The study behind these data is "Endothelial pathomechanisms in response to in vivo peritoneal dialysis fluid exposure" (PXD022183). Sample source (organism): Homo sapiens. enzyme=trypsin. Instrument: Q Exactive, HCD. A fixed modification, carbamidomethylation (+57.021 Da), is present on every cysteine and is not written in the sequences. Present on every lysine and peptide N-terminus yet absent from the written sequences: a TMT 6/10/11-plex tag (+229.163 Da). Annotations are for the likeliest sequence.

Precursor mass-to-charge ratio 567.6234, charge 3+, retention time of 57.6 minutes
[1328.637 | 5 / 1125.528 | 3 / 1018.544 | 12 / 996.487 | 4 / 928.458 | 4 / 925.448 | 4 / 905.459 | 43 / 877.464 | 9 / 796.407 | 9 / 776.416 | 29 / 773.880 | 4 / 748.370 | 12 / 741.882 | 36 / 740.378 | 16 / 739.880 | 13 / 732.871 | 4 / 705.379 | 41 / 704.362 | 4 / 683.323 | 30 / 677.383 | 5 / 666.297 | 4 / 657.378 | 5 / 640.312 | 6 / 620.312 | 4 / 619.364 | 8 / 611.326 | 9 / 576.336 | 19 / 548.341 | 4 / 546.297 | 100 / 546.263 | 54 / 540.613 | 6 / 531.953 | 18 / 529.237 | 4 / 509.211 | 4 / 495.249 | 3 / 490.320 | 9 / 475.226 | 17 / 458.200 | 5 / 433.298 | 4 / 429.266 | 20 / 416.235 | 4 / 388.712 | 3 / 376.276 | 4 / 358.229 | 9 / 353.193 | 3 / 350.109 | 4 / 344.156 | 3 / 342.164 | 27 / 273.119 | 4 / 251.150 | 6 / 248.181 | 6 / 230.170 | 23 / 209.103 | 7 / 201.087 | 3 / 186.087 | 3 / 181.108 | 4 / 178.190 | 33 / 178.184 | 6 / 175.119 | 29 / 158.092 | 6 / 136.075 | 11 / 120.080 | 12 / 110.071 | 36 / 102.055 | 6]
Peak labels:
175.119  y1 +R
475.226  y4 +NAD
546.263  y5 +A
683.323  y6 +H
342.164  y6^2
796.407  y7 +L
925.448  y8 +E
996.487  y9 +A
1125.528  y10 +E
358.229  b1 +Q
429.266  b2 +A
576.336  b3 +F
705.379  b4 +E
776.416  b5 +A
905.459  b6 +E
1018.544  b7 +L
158.092  y1-NH3
273.119  y2-NH3
344.156  y3-NH3
458.200  y4-NH3
529.237  y5-NH3
666.297  y6-NH3
548.341  a3
677.383  a4
877.464  a6
181.108  HA-CO internal
186.087  AN internal
201.087  EA internal
209.103  HA internal
251.150  LH internal
102.055  imm E
110.071  imm H
120.080  imm F
230.170  intact tag
Proposed sequence: QAFEAELHANADR
How sure: confident
Runners-up: none found
Modified residues: only the fixed ones | Precursor error: +0.2 ppm | Matched intensity: 59% | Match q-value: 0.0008 | Termini: one end was not made by the enzyme | Order taken from the database: N10-D12